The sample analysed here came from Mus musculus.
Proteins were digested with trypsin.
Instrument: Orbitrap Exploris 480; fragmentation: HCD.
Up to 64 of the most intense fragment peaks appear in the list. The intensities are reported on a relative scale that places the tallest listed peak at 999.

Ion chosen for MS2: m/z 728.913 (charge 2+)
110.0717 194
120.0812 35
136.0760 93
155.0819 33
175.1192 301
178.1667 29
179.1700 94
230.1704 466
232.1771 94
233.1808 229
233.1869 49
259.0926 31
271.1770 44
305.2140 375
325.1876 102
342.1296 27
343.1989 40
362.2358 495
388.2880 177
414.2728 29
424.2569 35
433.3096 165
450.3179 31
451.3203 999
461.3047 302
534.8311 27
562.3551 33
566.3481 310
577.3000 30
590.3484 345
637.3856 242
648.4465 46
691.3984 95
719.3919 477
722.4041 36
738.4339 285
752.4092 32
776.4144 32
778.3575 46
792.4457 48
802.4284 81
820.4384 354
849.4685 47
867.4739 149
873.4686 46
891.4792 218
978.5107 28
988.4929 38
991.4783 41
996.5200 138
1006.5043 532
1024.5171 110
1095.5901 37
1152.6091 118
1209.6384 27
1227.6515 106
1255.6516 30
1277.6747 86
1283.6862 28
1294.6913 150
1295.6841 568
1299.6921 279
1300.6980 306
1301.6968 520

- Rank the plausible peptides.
  (tmtpro)-GVEETADK(tmtpro) - confident

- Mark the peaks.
  m/z 259.0926: internal EE
m/z 305.2140: intact tag
m/z 362.2358: b1
m/z 433.3096: a2
m/z 451.3203: y1
m/z 461.3047: b2
m/z 562.3551: a3
m/z 566.3481: y2
m/z 590.3484: b3
m/z 637.3856: y3
m/z 691.3984: a4
m/z 719.3919: b4
m/z 738.4339: y4
m/z 792.4457: a5
m/z 802.4284: b5-18
m/z 820.4384: b5
m/z 849.4685: y5-18
m/z 867.4739: y5
m/z 873.4686: b6-18
m/z 891.4792: b6
m/z 978.5107: y6-18
m/z 988.4929: b7-18
m/z 996.5200: y6
m/z 1006.5043: b7
m/z 1095.5901: y7